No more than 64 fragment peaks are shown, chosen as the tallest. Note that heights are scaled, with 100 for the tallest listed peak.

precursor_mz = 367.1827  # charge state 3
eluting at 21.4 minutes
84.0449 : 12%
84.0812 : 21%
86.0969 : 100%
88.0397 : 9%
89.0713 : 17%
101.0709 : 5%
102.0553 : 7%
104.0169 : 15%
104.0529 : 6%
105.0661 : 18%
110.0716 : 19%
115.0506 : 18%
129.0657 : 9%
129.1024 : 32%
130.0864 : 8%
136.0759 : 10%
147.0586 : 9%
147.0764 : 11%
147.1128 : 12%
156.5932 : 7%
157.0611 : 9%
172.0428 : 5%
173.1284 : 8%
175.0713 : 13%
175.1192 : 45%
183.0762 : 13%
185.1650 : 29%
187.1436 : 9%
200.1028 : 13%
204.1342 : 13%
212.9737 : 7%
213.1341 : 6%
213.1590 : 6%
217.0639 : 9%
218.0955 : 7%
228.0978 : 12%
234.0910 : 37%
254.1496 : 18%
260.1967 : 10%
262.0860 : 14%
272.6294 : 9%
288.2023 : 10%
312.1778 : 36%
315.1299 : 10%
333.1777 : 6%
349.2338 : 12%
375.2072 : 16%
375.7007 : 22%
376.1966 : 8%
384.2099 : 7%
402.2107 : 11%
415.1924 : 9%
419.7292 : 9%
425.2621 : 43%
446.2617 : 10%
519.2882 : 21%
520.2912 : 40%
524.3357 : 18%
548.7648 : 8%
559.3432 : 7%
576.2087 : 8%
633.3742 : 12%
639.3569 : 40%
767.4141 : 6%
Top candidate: SC[Propionamide]AQDVLHR
Confidence in the match: 0.99
Mods: propionamide on C2
Formula: C44H74N16O15S
Theoretical neutral mass: 1098.5240 Da
Mass error: +2.0 ppm
Backbone bonds with an ion: 7 of 8
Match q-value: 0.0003
Taxon: Bos taurus
Observed mass: 1098.526 Da
Specificity: one end was not made by the enzyme
Explained peaks: y1 at 175.1192 | y2 at 312.1778 | y2^2 at 156.5932 | y3 at 425.2621 | y3^2 at 213.1341 | y4 at 524.3357 | y5 at 639.3569 | y6 at 767.4141 | y6^2 at 384.2099 | y7^2 at 419.7292 | b2 at 262.0860 | b5 at 576.2087 | y6-H2O^2 at 375.2072 | y6-NH3^2 at 375.7007 | a2 at 234.0910 | internal VL-CO at 185.1650 | internal AQ at 200.1028 | internal VL at 213.1590 | internal AQD at 315.1299 | Q-NH3 immonium at 84.0449 | L/I immonium at 86.0969 | D immonium at 88.0397 | Q immonium at 101.0709 | H immonium at 110.0716

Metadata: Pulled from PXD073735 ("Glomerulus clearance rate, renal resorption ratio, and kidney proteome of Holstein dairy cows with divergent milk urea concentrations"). Organism(s): Bos taurus. Sample details: strain: German Holstein; material: kidney cortex and medulla; medium: total mixed ration, 15% crude protein. Enzymatic digestion was performed using trypsin. Instrument of acquisition: Q Exactive HF.